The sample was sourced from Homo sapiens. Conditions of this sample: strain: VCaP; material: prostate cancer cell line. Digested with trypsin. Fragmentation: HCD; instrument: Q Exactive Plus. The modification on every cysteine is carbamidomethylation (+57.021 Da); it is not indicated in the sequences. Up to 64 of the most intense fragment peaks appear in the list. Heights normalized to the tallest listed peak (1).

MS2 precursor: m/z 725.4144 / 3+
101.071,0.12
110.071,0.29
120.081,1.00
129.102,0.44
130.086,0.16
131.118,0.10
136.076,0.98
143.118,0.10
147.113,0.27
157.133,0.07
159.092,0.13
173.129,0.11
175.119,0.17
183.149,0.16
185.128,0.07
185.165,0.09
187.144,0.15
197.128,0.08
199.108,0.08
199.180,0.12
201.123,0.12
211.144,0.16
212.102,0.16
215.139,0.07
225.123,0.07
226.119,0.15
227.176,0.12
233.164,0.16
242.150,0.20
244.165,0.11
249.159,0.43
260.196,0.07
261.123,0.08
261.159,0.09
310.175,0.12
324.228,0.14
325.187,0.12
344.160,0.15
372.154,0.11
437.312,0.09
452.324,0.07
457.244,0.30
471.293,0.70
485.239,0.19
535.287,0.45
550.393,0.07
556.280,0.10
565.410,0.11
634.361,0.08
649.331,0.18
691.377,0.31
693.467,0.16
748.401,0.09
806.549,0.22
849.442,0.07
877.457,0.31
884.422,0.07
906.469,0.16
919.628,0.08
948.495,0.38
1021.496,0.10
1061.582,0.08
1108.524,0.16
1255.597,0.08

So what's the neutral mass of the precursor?
A neutral mass of 2173.221 Da follows from (m/z − 1.00728) × 3.

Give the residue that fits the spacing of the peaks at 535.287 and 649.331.
The distance between the peaks is 114.044, which fits the residue mass of asparagine (N), 114.043.

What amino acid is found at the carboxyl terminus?
Lysine, K.

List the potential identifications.
1) LQKPLLILFSDGTVNPQYK: confident

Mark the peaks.
imm. F (120.081), imm. Y (136.076), y4 (535.287), y1-H2O (129.102), y1 (147.113), b7 (806.549), b2 (242.150), y5 (649.331), y8 (906.469), y10 (1108.524), y1-NH3 (130.086), b6 (693.467), internal-PLL (324.228), imm. Q (101.071), y2 (310.175), y9 (1021.496), y6 (748.401), internal-PLLI (437.312), y11 (1255.597), b8 (919.628), internal-PLLIL (550.393), b2-NH3 (225.123), y7 (849.442), internal-KPLL (452.324)